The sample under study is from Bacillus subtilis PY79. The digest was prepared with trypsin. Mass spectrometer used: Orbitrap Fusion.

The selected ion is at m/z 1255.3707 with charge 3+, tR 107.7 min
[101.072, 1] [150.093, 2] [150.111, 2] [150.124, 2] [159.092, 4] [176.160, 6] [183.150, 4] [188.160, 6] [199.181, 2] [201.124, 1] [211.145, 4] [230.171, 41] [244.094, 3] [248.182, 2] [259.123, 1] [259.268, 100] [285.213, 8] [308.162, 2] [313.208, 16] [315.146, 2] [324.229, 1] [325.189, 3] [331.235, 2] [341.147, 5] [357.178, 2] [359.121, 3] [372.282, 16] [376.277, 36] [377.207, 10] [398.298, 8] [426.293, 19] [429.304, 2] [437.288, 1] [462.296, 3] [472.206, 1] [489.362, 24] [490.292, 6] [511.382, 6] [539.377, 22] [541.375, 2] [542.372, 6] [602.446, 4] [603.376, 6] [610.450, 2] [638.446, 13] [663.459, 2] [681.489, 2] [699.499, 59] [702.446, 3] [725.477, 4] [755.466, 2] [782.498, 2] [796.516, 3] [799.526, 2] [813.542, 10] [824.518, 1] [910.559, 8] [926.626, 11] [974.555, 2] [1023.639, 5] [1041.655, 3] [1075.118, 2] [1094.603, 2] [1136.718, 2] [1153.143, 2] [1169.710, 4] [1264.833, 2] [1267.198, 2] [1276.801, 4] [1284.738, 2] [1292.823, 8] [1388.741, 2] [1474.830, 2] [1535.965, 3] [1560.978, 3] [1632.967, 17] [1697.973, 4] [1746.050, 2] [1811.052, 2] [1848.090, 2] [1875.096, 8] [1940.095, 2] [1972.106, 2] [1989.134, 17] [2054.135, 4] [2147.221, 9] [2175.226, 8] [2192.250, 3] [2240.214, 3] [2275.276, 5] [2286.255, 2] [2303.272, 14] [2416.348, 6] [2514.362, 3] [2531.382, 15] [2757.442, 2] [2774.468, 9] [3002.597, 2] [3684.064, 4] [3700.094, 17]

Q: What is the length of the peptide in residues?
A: Peptide length = 28 residues.

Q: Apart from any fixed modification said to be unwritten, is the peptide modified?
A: Yes, as follows: a TMT 6/10/11-plex tag on the N-terminus, oxidation on M1 and a TMT 6/10/11-plex tag on K28.

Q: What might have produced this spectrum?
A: (+229.16)-M(+15.99)IIVSGQLLRPQDIENWQIDQDLNPLLK(+229.16) (99%)

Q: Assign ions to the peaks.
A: 101.072 [immonium Q]; 159.092 [immonium W]; 230.171 [whole tag]; 324.229 [int(PLL)]; 325.189 [int(LNP)]; 341.147 [int(PQD)]; 357.178 [int(QDI)]; 359.121 [int(DQD)]; 376.277 [y1]; 377.207 [b1]; 426.293 [b2-CH4SO]; 462.296 [a2]; 472.206 [int(DIEN)]; 489.362 [y2]; 490.292 [b2]; 539.377 [b3-CH4SO]; 602.446 [y3]; 603.376 [b3]; 638.446 [b4-CH4SO]; 681.489 [y4-H2O]; 699.499 [y4]; 702.446 [b4]; 725.477 [b5-CH4SO]; 782.498 [b6-CH4SO]; 796.516 [y5-NH3]; 813.542 [y5]; 910.559 [b7-CH4SO]; 926.626 [y6]; 974.555 [b7]; 1023.639 [y7-H2O]; 1041.655 [y7]; 1169.710 [y8]; 1284.738 [y9]; 1292.823 [b10-CH4SO]; 1632.967 [b13-CH4SO]; 1746.050 [b14-CH4SO]; 1875.096 [b15-CH4SO]; 1989.134 [b16-CH4SO]; 2175.226 [b17-CH4SO]; 2303.272 [b18-CH4SO]; 2416.348 [b19-CH4SO]; 2531.382 [b20-CH4SO]; 2774.468 [b22-CH4SO]

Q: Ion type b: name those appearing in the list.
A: b1, b2, b3, b4 and b7.